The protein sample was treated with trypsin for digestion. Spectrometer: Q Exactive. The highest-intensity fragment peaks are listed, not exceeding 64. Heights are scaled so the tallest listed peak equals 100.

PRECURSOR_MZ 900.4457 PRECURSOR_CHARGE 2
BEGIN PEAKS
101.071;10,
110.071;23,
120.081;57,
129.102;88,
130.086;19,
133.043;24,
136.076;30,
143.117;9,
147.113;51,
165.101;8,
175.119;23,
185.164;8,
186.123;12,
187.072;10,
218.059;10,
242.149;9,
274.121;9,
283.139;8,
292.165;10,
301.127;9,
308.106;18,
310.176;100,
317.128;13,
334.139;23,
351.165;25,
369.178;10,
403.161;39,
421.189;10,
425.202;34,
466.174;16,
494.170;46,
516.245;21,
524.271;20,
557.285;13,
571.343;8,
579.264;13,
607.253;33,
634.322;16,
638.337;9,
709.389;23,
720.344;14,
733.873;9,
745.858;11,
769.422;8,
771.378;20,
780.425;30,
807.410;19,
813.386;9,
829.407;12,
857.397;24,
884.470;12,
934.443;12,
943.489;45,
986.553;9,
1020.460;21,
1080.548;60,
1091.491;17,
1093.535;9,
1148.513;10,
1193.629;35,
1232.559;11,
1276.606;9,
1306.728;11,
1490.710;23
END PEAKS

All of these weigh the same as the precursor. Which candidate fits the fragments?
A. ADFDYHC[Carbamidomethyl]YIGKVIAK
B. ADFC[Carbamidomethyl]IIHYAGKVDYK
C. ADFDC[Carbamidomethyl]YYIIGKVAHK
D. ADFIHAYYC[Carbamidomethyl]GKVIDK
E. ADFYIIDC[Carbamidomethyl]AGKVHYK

B, that is, ADFC[Carbamidomethyl]IIHYAGKVDYK. Ion matches (b and y): 5 for A, 23 for B, 5 for C, 5 for D and 8 for E.

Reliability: 0.90
Annotation:
147.113: y1 +K
310.176: y2 +Y
425.202: y3 +D
524.271: y4 +V
709.389: y6 +GK
780.425: y7 +A
943.489: y8 +Y
1080.548: y9 +H
1193.629: y10 +I
733.873: y12^2 +C[Carbamidomethyl]I
807.410: y13^2 +F
187.072: b2 +AD
334.139: b3 +F
494.170: b4 +C[Carbamidomethyl]
607.253: b5 +I
720.344: b6 +I
857.397: b7 +H
1020.460: b8 +Y
1091.491: b9 +A
1148.513: b10 +G
1276.606: b11 +K
1490.710: b13 +VD
745.858: b13^2
129.102: y1-18
130.086: y1-17
292.165: y2-18
466.174: a4
829.407: a7
186.123: internal GK
274.121: internal C[Carbamidomethyl]I
301.127: internal HY
308.106: internal FC[Carbamidomethyl]
421.189: internal FC[Carbamidomethyl]I
110.071: imm H
120.081: imm F
133.043: imm C(cam)
136.076: imm Y